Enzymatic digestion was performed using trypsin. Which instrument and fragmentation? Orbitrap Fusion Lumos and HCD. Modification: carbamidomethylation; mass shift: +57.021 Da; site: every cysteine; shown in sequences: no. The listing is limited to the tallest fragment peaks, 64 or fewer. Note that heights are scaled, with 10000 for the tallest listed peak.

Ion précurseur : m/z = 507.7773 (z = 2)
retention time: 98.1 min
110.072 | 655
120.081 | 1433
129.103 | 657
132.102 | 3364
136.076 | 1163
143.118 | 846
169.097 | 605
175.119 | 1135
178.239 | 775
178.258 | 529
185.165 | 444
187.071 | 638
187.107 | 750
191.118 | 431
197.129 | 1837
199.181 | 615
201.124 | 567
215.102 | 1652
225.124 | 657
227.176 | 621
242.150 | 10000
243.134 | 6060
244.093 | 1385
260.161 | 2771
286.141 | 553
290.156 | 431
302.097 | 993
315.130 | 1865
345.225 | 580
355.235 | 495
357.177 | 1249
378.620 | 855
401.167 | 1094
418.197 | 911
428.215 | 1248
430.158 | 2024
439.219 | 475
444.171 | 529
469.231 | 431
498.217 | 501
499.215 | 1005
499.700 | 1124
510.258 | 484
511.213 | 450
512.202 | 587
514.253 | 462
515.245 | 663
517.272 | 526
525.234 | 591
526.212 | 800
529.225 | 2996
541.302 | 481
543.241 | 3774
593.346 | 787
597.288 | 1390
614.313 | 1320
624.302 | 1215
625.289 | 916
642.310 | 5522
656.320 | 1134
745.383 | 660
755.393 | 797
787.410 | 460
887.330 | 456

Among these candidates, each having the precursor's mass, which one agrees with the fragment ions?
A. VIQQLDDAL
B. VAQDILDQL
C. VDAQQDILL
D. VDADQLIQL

Option D, VDADQLIQL.

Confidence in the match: 0.99
Annotation:
132.102 → y1
187.107 → a2
215.102 → b2
242.150 → y2-18
243.134 → y2-17
260.161 → y2
286.141 → b3
302.097 → int. DAD
315.130 → int. ADQ
355.235 → y3-18
357.177 → int. DQL
401.167 → b4
428.215 → int. ADQL
430.158 → int. DADQ
511.213 → b5-18
512.202 → b5-17
529.225 → b5
614.313 → a6
624.302 → b6-18
642.310 → b6
755.393 → b7